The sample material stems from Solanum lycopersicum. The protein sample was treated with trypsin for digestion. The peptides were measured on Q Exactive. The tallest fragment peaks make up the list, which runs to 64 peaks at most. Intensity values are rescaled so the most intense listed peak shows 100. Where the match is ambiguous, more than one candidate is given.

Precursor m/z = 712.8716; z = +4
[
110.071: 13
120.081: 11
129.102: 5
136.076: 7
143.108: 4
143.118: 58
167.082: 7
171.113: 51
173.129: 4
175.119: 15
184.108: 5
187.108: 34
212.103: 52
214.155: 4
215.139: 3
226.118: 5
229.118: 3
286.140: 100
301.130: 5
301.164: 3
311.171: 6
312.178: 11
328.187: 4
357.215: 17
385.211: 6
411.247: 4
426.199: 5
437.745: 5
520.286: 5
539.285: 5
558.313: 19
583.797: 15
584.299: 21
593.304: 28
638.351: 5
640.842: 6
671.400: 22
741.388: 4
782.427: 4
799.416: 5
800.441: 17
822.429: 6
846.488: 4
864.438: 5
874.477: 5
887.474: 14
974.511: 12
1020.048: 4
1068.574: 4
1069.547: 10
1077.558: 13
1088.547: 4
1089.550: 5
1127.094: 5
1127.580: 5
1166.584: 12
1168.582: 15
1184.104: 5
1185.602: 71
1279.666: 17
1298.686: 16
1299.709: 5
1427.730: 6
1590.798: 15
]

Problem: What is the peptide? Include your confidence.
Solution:
- GLDVPNVDLVVHYELPNSSEIFVHR, near certain, 99%

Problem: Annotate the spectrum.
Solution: 110.07: imm H, 120.08: imm F, 136.08: imm Y, 143.12: a2, 171.11: b2, 175.12: y1, 184.11: int(PN-28), 212.10: int(PN), 229.12: int(LD), 286.14: b3, 301.13: int(HY), 311.17: int(VPN), 312.18: y2, 328.19: int(LDV), 357.22: a4, 385.21: b4, 411.25: y3, 426.20: int(DVPN), 539.29: int(PNVDL), 558.31: y4, 584.30: y10-18(2+), 593.30: y10(2+), 638.35: int(PNVDLV), 640.84: y11-18(2+), 671.40: y5, 782.43: y6-18, 800.44: y6, 864.44: y14(2+), 887.47: y7, 974.51: y8, 1020.05: y17(2+), 1077.56: y18(2+), 1088.55: y9, 1089.55: b20(2+), 1127.09: y19(2+), 1168.58: y10-17, 1184.10: y20(2+), 1185.60: y10, 1298.69: y11, 1427.73: y12, 1590.80: y13

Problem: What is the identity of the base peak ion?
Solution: Peak at m/z 286.140, assigned b3: the first 3 residues (GLD), charge 1+.

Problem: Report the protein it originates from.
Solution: RNA helicase (A0A3Q7HCY8), residues 404 to 428.

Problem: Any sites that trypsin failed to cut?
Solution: Count: 0.

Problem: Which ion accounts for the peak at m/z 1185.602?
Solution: The peak at m/z 1185.602 comes from y10, that is, the last 10 residues (PNSSEIFVHR), charge 1+.